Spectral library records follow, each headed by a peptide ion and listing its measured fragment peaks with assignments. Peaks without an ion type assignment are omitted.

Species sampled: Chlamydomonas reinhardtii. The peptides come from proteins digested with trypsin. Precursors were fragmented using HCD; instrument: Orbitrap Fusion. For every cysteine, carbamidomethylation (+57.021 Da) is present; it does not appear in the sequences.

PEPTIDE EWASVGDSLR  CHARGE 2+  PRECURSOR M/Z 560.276
159.091	174	Imm-W
175.119	365	y(1)
288.134	193	a(2)
298.118	337	b(2)-H2O
375.234	282	y(3)
547.284	910	y(5)
646.352	540	y(6)
733.384	704	y(7)
804.420	999	y(8)
Estimated confidence: very strong

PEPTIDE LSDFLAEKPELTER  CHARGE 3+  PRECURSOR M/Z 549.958
120.081	257	Imm-F
173.128	328	a(2)
175.119	225	y(1)
201.123	330	b(2)
316.150	175	b(3)
372.698	216	y(6)++
463.220	204	b(4)
536.786	266	y(9)++
593.327	528	y(10)++
666.861	553	y(11)++
724.376	882	y(12)++
744.388	999	y(6)
767.889	689	y(13)++
768.393	781	y(13)++ iso1
872.484	233	y(7)
1001.526	297	b(9)
1072.563	239	y(9)
Estimated confidence: very strong

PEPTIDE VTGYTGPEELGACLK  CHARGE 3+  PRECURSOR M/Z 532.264
102.055	38	Imm-E
129.102	50	y(1)-H2O
136.076	84	Imm-Y
147.113	74	y(1)
173.128	144	a(2)
201.123	78	b(2)
227.102	61	PE internal
232.075	55	AC internal
240.134	37	b(3)-H2O
256.129	40	TGP internal
260.196	77	y(2)
274.122	38	CL internal
284.124	35	GPE internal
289.096	132	GAC internal
322.139	68	TGY internal
331.188	68	y(6)++
356.145	86	PEE internal
385.171	45	TGPE internal
393.213	48	a(4)
413.167	48	GPEE internal
420.227	108	y(3)
421.208	45	b(4)
491.264	100	y(4)
499.752	71	y(9)-H2O++
504.244	62	b(5)-H2O
508.757	97	y(9)++
548.286	999	y(5)
561.266	73	b(6)-H2O
579.278	90	b(6)
661.370	290	y(6)
772.404	42	y(7)-H2O
790.413	138	y(7)
805.372	89	b(8)
901.446	56	y(8)-H2O
916.402	40	b(9)-H2O
919.452	41	y(8)
934.415	155	b(9)
1073.529	47	y(10)
Estimated confidence: very strong